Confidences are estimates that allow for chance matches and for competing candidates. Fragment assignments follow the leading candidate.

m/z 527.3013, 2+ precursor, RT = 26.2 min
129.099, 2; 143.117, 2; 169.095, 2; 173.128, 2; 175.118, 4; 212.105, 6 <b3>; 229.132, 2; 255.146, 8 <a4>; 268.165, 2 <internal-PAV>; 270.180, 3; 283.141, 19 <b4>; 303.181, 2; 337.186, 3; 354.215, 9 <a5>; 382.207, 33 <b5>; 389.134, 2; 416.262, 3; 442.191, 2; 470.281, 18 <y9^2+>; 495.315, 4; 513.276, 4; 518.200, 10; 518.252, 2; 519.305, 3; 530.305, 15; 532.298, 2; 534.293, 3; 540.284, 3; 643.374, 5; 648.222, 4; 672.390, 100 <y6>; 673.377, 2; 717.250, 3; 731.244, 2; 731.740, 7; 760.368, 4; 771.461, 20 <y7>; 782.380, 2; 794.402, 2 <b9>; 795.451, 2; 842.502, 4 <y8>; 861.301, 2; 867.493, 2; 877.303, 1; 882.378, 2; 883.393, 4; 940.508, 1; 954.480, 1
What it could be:
1. GGPAVPESVLK, probability 0.99
Matched intensity: 65%
Bonds covered: 5 of 10
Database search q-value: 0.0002
Protein match: 60S ribosomal protein like (CEY00_Acc27039, A0A2R6PVI9)
Position in protein: 8-18
Measured neutral mass: 1052.588 Da

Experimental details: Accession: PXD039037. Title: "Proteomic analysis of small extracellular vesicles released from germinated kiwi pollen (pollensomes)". Sample source (organism): Actinidia chinensis. Conditions of this sample: material: extracellular vesicles from pollen; treatment: germinated pollen; medium: germination medium (10% sucrose, boric acid, calcium nitrate). Protease: trypsin. What were the spectra measured on? TripleTOF 6600.